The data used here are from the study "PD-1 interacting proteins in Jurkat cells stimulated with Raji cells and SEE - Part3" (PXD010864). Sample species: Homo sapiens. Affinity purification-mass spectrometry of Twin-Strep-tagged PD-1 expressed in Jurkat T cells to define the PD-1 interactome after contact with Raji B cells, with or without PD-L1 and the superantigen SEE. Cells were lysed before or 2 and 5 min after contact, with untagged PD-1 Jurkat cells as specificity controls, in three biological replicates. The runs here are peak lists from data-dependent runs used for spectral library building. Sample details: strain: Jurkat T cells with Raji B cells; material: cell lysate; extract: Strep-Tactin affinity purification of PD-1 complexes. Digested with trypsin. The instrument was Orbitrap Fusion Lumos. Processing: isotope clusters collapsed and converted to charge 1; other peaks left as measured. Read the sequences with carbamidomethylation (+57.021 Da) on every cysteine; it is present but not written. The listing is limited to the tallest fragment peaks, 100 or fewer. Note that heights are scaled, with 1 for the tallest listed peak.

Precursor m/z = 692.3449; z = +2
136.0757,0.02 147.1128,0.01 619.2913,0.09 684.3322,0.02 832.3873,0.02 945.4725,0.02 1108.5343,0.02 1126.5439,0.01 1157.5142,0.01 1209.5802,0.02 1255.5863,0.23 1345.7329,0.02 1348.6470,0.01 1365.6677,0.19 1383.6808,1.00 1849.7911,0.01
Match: ILNVPQELYEK with a calcium ion in place of two protons (+37.947 Da); the site is not settled [40%]; none of these [60%]
Observed mass: 1382.675 Da
Fragment ions:
1383.6808 → prec
1108.5343 → b9
945.4725 → b8
136.0757 → imm(Y)
832.3873 → b7
1157.5142 → y9
147.1128 → y1